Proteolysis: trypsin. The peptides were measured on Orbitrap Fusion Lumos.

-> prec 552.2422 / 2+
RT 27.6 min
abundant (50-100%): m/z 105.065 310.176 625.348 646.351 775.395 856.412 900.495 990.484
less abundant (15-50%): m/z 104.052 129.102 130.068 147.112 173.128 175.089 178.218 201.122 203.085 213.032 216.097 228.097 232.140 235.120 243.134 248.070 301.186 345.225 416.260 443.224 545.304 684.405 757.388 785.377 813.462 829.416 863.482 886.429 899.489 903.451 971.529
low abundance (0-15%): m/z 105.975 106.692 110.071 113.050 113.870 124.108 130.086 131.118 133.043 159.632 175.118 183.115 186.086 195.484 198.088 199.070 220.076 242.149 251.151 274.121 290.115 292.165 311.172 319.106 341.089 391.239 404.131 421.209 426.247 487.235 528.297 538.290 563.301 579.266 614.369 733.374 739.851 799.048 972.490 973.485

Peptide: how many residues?
A total of 9 residues.

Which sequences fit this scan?
1. SC[+57.0215]AC[+57.0215]PHLMK	very high

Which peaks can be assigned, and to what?
imm(M) at 104.052, imm(H) at 110.071, y1-H2O at 129.102, y1-NH3 at 130.086, imm(C(cam)) at 133.043, y1 at 147.112, a2 at 220.076, b2 at 248.070, b3 at 319.106, y3 at 391.239, y4 at 528.297, y5 at 625.348, y6 at 785.377, y7 at 856.412

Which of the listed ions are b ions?
b2 and b3.

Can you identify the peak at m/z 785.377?
Ion: y6. m/z: 785.377. Corresponds to the last 6 residues (CPHLMK), charge 1+.